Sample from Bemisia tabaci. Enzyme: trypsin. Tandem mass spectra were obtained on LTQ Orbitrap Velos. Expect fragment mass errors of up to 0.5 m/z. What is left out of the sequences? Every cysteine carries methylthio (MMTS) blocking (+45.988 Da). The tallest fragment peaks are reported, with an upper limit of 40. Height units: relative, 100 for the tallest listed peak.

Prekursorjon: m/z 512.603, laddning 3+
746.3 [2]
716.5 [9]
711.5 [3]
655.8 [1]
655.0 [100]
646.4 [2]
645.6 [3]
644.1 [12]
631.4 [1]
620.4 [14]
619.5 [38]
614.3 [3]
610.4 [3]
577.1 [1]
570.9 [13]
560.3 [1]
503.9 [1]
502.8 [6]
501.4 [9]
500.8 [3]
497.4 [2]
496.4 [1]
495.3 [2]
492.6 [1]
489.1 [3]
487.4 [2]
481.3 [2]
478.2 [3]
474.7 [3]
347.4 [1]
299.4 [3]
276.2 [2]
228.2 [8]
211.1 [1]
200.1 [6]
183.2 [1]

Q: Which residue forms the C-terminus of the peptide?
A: Lysine, i.e. K.

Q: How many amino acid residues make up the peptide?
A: Number of residues: 14.

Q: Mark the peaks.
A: 570.9 (y10^2); 619.5 (y11^2); 655.0 (y12^2); 711.5 (y13^2); 474.7 (y13^3); 228.2 (b2); 614.3 (y6-17); 610.4 (y11-18^2); 200.1 (a2)

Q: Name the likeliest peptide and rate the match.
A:
- NLAPHWADAATQLK (prob. 99%)

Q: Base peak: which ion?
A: m/z 655.0, ion y12^2, the last 12 residues (APHWADAATQLK), charge 2+.

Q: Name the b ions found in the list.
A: b2.